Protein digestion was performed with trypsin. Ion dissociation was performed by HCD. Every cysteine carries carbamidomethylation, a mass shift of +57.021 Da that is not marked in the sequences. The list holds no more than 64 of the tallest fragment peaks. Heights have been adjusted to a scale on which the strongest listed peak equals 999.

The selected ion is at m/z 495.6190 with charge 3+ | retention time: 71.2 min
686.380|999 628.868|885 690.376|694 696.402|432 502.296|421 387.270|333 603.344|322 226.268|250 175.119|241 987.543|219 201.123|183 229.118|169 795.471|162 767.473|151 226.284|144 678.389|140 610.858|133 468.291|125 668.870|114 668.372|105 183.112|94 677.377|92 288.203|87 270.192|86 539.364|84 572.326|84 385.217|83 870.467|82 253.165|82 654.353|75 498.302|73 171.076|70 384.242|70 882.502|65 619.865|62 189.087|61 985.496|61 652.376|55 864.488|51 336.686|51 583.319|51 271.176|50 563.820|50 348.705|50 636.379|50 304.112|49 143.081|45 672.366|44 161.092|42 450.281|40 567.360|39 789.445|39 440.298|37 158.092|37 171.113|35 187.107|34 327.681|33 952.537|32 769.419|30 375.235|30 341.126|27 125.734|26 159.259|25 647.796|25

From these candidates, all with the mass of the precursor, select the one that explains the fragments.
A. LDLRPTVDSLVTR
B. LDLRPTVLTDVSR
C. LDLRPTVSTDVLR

C, peptide LDLRPTVSTDVLR.

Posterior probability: 0.99
Assigned peaks: 686.380 [y12²⁺], 628.868 [y11²⁺], 690.376 [y6], 696.402 [b6], 502.296 [y4], 387.270 [y3], 603.344 [y5], 175.119 [y1], 987.543 [y9], 201.123 [a2], 229.118 [b2], 795.471 [b7], 767.473 [a7], 678.389 [b6-H2O], 468.291 [int(LRPT)], 677.377 [y12-H2O²⁺], 288.203 [y2], 270.192 [y2-H2O], 572.326 [y10²⁺], 385.217 [int(DLR)], 498.302 [b4], 171.076 [int(ST-H2O)], 882.502 [b8], 619.865 [y11-H2O²⁺], 189.087 [int(ST)], 864.488 [b8-H2O], 336.686 [y6-H2O²⁺], 271.176 [y2-NH3], 348.705 [b6²⁺], 304.112 [int(STD)], 672.366 [y6-H2O], 161.092 [int(ST-CO)], 789.445 [y7], 158.092 [y1-NH3], 187.107 [int(VS)]